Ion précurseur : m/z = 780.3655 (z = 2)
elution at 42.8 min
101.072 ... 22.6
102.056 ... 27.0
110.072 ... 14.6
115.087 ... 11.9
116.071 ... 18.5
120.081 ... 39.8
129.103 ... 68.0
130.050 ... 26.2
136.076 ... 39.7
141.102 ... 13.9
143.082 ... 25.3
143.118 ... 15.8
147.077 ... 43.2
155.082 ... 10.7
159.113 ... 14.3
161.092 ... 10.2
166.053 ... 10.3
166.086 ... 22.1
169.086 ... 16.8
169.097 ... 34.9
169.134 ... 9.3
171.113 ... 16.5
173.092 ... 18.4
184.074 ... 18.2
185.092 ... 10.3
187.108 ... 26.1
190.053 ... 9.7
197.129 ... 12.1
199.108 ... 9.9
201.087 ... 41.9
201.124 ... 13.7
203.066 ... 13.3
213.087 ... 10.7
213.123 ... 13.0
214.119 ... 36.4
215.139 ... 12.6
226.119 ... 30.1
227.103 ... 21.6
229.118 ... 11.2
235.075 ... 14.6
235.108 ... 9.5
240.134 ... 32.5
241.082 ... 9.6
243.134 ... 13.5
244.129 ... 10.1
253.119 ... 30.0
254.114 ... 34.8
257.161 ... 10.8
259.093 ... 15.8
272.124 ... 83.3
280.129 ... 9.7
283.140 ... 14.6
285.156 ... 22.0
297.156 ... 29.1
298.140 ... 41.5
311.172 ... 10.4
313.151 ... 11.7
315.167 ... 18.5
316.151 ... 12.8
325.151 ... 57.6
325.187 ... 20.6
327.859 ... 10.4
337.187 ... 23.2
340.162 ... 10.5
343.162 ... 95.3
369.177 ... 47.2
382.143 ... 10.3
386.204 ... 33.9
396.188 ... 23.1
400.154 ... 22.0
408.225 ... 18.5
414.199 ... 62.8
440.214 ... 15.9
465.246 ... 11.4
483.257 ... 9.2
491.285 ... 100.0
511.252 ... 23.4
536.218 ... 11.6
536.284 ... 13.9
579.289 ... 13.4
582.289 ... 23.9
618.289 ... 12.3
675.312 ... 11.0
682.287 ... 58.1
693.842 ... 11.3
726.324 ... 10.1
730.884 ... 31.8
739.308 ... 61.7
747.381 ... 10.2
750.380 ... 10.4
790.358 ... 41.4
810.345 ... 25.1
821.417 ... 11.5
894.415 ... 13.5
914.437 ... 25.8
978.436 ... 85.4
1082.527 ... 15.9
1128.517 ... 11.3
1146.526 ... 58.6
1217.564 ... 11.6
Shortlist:
* EAAAAPAPAAGPGQM(ox)SF, very strong, 99%
Elemental formula: C67H102N18O23S
Calculated mass: 1558.7086 Da
Precursor mass error: +5.0 ppm
Matched intensity: 56%
Cleavages seen: 12 of 16
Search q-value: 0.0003
From protein: ATP synthase F(1) complex subunit delta, mitochondrial (Atp5f1d, Q9D3D9)
Residues whose order the peaks leave open: E1-A2, P8-A9, P12-Q14
Labelled peaks:
mz,ion
343.162,b4+
978.436,y10+
272.124,b3+
414.199,b5+
739.308,y7+
1146.526,y12+
682.287,y6+
325.151,b4-H2O+
201.087,b2+
120.081,immonium F
214.119,int AAA
254.114,b3-H2O+
386.204,a5+
240.134,int AAP
226.119,int AGP
253.119,y2+
297.156,int PAAG
102.056,a1+
914.437,y10-CH4SO+
810.345,y8+
582.289,b7+
511.252,b6+
337.187,int APAP
396.188,b5-H2O+
101.072,immonium Q
166.086,y1+
285.156,int AAAA
400.154,y3+
408.225,int PAPAA
315.167,a4+
173.092,a2+
1082.527,y12-CH4SO+
283.140,int PGQ
618.289,y6-CH4SO+
1217.564,y13+
821.417,b10+
465.246,int PAPAAG
1128.517,y12-H2O+
675.312,y7-CH4SO+
340.162,int GPGQ
750.380,b9+
311.172,int AAAP
382.143,y3-H2O+
244.129,a3+
235.108,y2-H2O+
483.257,a6+

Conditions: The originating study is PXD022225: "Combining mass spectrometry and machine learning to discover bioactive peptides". Organism(s): Mus musculus. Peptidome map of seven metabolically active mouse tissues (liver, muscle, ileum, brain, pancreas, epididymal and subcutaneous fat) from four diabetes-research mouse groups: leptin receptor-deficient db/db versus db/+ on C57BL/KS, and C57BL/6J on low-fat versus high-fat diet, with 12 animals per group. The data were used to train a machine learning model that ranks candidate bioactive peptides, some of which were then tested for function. Sample conditions: material: brain; strain: C57BL/KS; genotype: Lepr db/+; health: lean control; time: age 15 weeks. These peptides were analyzed without prior protease digestion. MS2 fragmentation method: HCD.